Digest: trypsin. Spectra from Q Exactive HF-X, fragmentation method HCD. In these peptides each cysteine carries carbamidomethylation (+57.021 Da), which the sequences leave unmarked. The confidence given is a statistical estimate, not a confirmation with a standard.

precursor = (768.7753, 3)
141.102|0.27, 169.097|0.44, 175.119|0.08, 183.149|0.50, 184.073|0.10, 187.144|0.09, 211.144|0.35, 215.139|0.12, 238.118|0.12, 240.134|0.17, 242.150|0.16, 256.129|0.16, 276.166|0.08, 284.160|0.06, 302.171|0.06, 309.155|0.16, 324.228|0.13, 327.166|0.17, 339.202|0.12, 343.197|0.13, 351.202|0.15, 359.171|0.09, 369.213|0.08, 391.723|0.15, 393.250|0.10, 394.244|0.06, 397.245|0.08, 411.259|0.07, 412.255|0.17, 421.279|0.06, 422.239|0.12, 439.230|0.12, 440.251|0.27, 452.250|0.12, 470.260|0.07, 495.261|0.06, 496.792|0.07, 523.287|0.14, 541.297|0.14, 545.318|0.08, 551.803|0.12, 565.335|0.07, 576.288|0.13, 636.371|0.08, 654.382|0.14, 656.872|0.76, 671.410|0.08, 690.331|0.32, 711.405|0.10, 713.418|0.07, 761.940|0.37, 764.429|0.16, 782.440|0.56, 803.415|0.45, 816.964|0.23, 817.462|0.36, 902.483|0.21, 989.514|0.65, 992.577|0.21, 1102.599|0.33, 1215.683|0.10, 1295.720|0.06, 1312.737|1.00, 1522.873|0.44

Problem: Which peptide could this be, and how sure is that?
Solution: APASLTLQPLPLLSVLNHYTR
Estimated confidence: 0.95

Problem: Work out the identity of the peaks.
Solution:
y_1: 175.119
y_2: 276.166
y_3: 439.230
y_4: 576.288
y_5: 690.331
y_6: 803.415
y_7: 902.483
y_8: 989.514
y_8++: 495.261
y_9: 1102.599
y_9++: 551.803
y_10: 1215.683
y_11: 1312.737
y_11++: 656.872
y_12++: 713.418
y_13: 1522.873
y_13++: 761.940
b_2: 169.097
b_3: 240.134
b_4: 327.166
b_5: 440.251
b_6: 541.297
b_7: 654.382
b_8: 782.440
b_10: 992.577
y_11-NH3: 1295.720
y_14-H2O++: 816.964
y_14-NH3++: 817.462
b_4-H2O: 309.155
b_5-H2O: 422.239
b_6-H2O: 523.287
b_7-H2O: 636.371
b_8-H2O: 764.429
a_2: 141.102
a_5: 412.255
internal PL-CO: 183.149
internal LT-CO: 187.144
internal PL: 211.144
internal LT: 215.139
internal PAS-H2O: 238.118
internal LQ: 242.150
internal PAS: 256.129
internal SLT-H2O: 284.160
internal SLT: 302.171
internal LPL: 324.228
internal LQP: 339.202
internal TLQ: 343.197
internal PASL: 369.213
internal PLLS: 411.259
internal PLPL: 421.279
internal PASLT: 470.260

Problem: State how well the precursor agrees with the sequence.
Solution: m/z (calc) = 768.7740; error = +1.7 ppm.

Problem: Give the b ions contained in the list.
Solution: b2, b3, b4, b5, b6, b7, b8 and b10.